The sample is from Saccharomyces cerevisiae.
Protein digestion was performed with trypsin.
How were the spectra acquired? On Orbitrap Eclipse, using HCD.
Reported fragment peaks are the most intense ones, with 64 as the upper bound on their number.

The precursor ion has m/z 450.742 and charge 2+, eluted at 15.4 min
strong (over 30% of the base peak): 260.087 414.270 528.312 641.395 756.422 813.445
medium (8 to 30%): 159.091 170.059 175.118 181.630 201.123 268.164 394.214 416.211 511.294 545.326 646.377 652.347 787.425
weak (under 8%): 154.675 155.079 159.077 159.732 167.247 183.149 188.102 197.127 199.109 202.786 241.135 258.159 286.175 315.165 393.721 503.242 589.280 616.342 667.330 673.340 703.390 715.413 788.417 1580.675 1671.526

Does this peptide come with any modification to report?
The answer is no.

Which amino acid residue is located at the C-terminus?
Lysine, K.

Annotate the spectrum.
mz,ion
414.270,y4
528.312,y5
641.395,y6
756.422,y7
813.445,y8
260.087,b3
155.079,internal-PG
268.164,internal-PGL

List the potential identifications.
SGDLNPGLK
Conf.: 0.99

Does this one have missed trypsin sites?
None present.

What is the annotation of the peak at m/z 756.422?
mz=756.422; ion=y7; description=the last 7 residues (DLNPGLK), charge 1+

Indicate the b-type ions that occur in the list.
b3.